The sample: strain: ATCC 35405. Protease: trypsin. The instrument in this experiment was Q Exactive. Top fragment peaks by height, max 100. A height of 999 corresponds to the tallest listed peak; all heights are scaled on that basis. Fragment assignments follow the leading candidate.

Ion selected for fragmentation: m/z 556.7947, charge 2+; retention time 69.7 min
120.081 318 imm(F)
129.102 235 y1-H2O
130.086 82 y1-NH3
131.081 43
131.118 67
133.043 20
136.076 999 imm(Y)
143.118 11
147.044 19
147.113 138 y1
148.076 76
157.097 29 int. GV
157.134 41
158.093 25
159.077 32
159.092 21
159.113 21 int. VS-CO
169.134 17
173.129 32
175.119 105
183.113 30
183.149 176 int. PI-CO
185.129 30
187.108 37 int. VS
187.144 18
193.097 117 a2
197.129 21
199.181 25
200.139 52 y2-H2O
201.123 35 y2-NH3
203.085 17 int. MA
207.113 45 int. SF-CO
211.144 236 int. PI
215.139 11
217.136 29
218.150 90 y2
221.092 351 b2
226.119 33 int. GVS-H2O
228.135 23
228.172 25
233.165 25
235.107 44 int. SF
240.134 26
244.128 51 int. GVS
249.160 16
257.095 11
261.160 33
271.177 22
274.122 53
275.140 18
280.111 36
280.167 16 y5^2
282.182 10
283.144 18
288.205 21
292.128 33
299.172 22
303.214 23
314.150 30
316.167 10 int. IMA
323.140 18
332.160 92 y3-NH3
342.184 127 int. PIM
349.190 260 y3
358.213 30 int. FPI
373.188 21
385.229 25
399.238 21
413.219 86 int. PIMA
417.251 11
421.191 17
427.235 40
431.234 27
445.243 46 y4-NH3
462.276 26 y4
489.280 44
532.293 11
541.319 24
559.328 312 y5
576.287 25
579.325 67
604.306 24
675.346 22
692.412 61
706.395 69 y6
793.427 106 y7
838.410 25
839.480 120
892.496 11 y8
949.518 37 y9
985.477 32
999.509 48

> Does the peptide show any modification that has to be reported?
None.

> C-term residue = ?
Lysine, written K.

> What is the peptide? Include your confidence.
{"YGVSFPIMAK": "99%"}

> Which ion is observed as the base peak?
The signal at m/z 136.076 corresponds to imm(Y), namely the immonium ion of tyrosine.

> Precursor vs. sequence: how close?
The calculated value is m/z 556.7941, and the resulting error is +1.1 ppm.

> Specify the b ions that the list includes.
b2.